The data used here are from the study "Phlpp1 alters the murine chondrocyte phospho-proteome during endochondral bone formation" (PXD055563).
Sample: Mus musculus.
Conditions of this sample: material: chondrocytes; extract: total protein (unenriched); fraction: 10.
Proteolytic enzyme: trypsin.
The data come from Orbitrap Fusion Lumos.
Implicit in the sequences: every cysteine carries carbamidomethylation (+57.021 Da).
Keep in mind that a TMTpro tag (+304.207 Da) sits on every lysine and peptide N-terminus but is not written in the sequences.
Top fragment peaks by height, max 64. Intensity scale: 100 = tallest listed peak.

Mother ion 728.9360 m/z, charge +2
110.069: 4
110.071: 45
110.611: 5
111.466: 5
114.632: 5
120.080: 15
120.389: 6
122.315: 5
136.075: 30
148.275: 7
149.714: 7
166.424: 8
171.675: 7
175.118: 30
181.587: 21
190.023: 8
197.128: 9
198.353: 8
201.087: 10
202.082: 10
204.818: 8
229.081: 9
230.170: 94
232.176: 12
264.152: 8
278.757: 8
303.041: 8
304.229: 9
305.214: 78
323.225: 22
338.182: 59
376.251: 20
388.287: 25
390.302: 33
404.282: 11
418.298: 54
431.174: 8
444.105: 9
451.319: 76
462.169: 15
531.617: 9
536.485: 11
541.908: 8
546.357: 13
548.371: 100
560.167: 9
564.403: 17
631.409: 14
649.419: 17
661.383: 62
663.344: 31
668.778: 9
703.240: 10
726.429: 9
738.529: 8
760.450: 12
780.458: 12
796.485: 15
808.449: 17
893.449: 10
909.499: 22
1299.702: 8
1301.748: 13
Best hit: IQDFTPK (0.99)
Modifications: only the fixed ones; Chemical formula: C55[13C]14H111N11[15N]4O18; Theoretical neutral mass: 1455.8583 Da; Mass error: -0.6 ppm; Share of listed intensity explained: 42%; Backbone bonds with an ion: 6 of 6; Source protein: FHF complex subunit HOOK interacting protein 2A (Fhip2a, Q8CDM8); Organism: Mus musculus; Precursor neutral mass: 1455.857 Da; Residues the ladder does not order: none
Annotated peaks: [(120.080, "immonium F"), (305.214, "tag ion"), (390.302, "a1+"), (418.298, "b1+"), (451.319, "y1+"), (546.357, "b2+"), (548.371, "y2+"), (631.409, "y3-H2O+"), (649.419, "y3+"), (661.383, "b3+"), (780.458, "a4+"), (796.485, "y4+"), (808.449, "b4+"), (909.499, "b5+")]